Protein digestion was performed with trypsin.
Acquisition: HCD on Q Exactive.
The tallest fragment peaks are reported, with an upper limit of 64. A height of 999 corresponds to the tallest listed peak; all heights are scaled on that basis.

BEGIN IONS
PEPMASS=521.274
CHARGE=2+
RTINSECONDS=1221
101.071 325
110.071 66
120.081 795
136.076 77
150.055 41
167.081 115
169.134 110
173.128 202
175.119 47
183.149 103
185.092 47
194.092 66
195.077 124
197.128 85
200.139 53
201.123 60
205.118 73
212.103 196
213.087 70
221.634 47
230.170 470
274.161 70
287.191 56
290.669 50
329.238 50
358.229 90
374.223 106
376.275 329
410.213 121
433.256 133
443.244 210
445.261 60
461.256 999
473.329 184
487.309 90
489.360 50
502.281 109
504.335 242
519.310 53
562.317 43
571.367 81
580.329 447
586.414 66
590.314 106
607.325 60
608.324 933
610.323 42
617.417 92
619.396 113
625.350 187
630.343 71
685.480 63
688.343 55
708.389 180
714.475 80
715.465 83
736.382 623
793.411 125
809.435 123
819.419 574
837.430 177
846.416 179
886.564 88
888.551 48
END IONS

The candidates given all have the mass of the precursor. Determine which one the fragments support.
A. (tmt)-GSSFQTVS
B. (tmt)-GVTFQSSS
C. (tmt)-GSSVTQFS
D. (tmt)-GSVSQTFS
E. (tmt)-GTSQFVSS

The answer is A, (tmt)-GSSFQTVS. The number of matched b and y ions is 7 for A, 2 for B, 3 for C, 2 for D and 1 for E.

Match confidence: near certain
Identified fragments: 461.26 b3, 608.32 b4, 120.08 imm F, 736.38 b5, 819.42 b6-H2O, 230.17 whole tag, 580.33 a4, 101.07 imm Q, 443.24 b3-H2O, 173.13 int TV-CO, 708.39 a5, 837.43 b6, 433.26 a3, 809.44 a6, 374.22 b2, 590.31 b4-H2O, 205.12 y2, 201.12 int TV, 287.19 b1